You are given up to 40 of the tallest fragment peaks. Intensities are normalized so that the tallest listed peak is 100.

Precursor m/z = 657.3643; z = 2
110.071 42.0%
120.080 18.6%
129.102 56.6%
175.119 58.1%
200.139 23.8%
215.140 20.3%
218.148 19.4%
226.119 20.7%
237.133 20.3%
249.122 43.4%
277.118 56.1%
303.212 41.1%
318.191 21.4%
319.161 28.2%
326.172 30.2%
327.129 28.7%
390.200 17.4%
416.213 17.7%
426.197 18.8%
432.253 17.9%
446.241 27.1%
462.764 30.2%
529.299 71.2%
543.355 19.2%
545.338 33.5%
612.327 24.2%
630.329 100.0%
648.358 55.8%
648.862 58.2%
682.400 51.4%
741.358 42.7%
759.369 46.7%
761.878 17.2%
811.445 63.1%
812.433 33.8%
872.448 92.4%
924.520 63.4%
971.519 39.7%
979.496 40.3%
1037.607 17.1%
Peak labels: {"y7": 924.520, "y6": 811.445, "p-H2O++ 13C": 648.862, "y1": 175.119, "b2": 277.118, "p-H2O++": 648.358, "y5": 682.400, "a2": 249.122, "imm H": 110.071, "y2": 303.212, "y4": 545.338, "y7++": 462.764, "imm F": 120.080, "y3": 432.253, "b3": 390.200, "y8": 1037.607}
Best hit: EFILEHIEKR
Confidence: 99%
Modifications: none
Elemental formula: C60H96N16O17
Monoisotopic mass: 1312.7139 Da
Share of listed intensity explained: 44%
Cleavages seen: 8 of 9
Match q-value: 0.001
Observed mass: 1312.714 Da
Order taken from the database: E1-F2

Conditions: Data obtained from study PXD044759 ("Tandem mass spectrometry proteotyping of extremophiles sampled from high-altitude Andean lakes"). Cells grown in liquid culture; proteins loaded on SP3 beads, reduced, alkylated and trypsin-digested; peptides analysed by shotgun LC-MS/MS on a Q Exactive HF. The sample: organism: unclassified Chromatiaceae bacterium; strain: isolate SS13; material: cells. Protein digestion was performed with trypsin. Instrument for these spectra: Q Exactive HF.